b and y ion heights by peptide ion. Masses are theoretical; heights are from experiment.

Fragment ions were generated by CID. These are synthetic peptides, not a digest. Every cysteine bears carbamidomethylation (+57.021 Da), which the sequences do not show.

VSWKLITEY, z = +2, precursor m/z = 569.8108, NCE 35
#1 182.081: 21 = y1
#2 187.108: 9 = b2
#3 251.145: 1 = b4++
#4 311.124: 9 = y2
#5 364.229: 1 = b6++
#6 373.187: 2 = b3
#7 412.171: 51 = y3
#8 414.753: 1 = b7++
#9 476.761: 18 = y7++
#10 479.274: 26 = b8++
#11 501.282: 9 = b4
#12 520.277: 3 = y8++
#13 525.255: 11 = y4
#14 614.366: 12 = b5
#15 638.340: 12 = y5
#16 727.450: 100 = b6
#17 766.435: 14 = y6
#18 828.498: 32 = b7
#19 952.514: 45 = y7
#20 957.540: 69 = b8
#21 1039.546: 9 = y8

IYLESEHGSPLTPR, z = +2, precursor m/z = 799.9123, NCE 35
#1 272.172: 15 = y2
#2 277.155: 13 = b2
#3 364.208: 1 = y7++
#4 373.219: 11 = y3
#5 390.239: 4 = b3
#6 432.738: 9 = y8++
#7 465.222: 2 = b8++
#8 486.303: 3 = y4
#9 497.259: 3 = y9++
#10 519.281: 5 = b4
#11 540.775: 11 = y10++
#12 557.264: 3 = b10++
#13 583.356: 77 = y5
#14 605.297: 13 = y11++
#15 606.313: 5 = b5
#16 661.839: 57 = y12++
#17 664.330: 3 = b12++
#18 670.388: 26 = y6
#19 712.856: 4 = b13++
#20 727.410: 100 = y7
#21 735.356: 18 = b6
#22 743.370: 28 = y13++
#23 864.469: 85 = y8
#24 872.415: 35 = b7
#25 929.436: 18 = b8
#26 993.511: 20 = y9
#27 1016.468: 46 = b9
#28 1080.543: 40 = y10
#29 1113.521: 3 = b10
#30 1209.586: 17 = y11
#31 1226.605: 17 = b11
#32 1322.670: 11 = y12
#33 1327.653: 14 = b12
#34 1424.706: 3 = b13
#35 1485.733: 1 = y13

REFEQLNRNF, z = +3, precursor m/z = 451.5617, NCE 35
#1 143.579: 1 = b2++
#2 166.086: 8 = y1
#3 217.113: 1 = b3++
#4 275.640: 8 = y4++
#5 280.129: 4 = y2
#6 281.635: 7 = b4++
#7 286.151: 4 = b2
#8 332.182: 23 = y5++
#9 345.664: 55 = b5++
#10 402.206: 71 = b6++
#11 433.219: 13 = b3
#12 459.227: 2 = b7++
#13 460.733: 1 = y7++
#14 534.267: 2 = y8++
#15 537.278: 20 = b8++
#16 550.273: 100 = y4
#17 562.262: 23 = b4
#18 598.788: 1 = y9++
#19 663.357: 30 = y5
#20 690.321: 58 = b5
#21 791.416: 2 = y6
#22 803.405: 3 = b6
#23 917.448: 1 = b7
#24 1196.569: 1 = y9

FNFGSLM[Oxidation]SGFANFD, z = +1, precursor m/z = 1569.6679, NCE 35
#1 553.241: 1 = b5
#2 757.315: 8 = y7
#3 813.360: 5 = b7
#4 900.392: 3 = b8
#5 904.351: 34 = y8
#6 1017.435: 11 = y9
#7 1104.467: 32 = y10
#8 1104.482: 32 = b10
#9 1161.488: 25 = y11
#10 1175.519: 32 = b11
#11 1289.562: 44 = b12
#12 1308.557: 39 = y12
#13 1436.630: 100 = b13

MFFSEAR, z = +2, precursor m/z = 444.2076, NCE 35
#1 175.119: 1 = y1
#2 231.619: 1 = y4++
#3 246.156: 5 = y2
#4 279.116: 39 = b2
#5 305.153: 1 = y5++
#6 375.199: 3 = y3
#7 378.687: 2 = y6++
#8 426.185: 11 = b3
#9 462.231: 16 = y4
#10 513.217: 2 = b4
#11 609.299: 100 = y5
#12 642.259: 2 = b5
#13 713.296: 1 = b6
#14 756.367: 17 = y6